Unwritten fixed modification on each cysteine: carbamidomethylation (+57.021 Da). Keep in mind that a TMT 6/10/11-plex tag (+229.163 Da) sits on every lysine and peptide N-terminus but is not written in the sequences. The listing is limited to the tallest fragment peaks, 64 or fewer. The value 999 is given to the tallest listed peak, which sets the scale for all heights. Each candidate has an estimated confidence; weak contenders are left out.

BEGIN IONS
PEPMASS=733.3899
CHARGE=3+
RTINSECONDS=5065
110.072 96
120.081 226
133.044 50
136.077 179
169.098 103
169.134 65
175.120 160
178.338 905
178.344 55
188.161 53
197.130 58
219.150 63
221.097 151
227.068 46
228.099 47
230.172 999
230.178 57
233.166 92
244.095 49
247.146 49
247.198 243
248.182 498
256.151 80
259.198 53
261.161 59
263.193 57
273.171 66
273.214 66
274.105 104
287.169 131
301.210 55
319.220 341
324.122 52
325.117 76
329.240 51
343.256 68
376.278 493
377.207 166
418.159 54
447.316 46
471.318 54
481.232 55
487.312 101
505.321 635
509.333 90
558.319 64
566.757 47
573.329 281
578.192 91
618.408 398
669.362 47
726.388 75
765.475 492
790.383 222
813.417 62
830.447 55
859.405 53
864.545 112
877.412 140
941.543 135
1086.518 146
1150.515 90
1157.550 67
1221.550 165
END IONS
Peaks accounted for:
y(1): 376.28
y(2): 505.32
y(3): 618.41
y(4): 765.48
y(5): 864.55
b(1): 377.21
b(3): 573.33
b(5): 790.38
b(6): 877.41
b(9): 1150.52
b(10): 1221.55
y(2)-H2O: 487.31
b(3)-CH4SO: 509.33
b(4)-CH4SO: 669.36
b(5)-CH4SO: 726.39
b(6)-CH4SO: 813.42
b(6)-H2O: 859.41
b(9)-CH4SO: 1086.52
b(10)-CH4SO: 1157.55
internal-GDA: 244.10
internal-TGD: 274.11
imm. F: 120.08
imm. C(cam): 133.04
whole tag: 230.17
Best candidate: M[Oxidation]PVCGSTGDALVFIEK 0.99
Molecular formula: C91[13C]8H162N20[15N]2O29S2
Calculated mass: 2197.1529 Da
Backbone bonds with an ion: 11 of 15
Neutral mass: 2197.148 Da

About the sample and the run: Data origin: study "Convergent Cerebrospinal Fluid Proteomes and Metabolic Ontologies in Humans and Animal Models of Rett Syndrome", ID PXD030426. The study's record names Homo sapiens and Rattus norvegicus. The enzyme used for digestion was trypsin. The peptide ions were fragmented by HCD; the mass spectrometer was Orbitrap Fusion Lumos.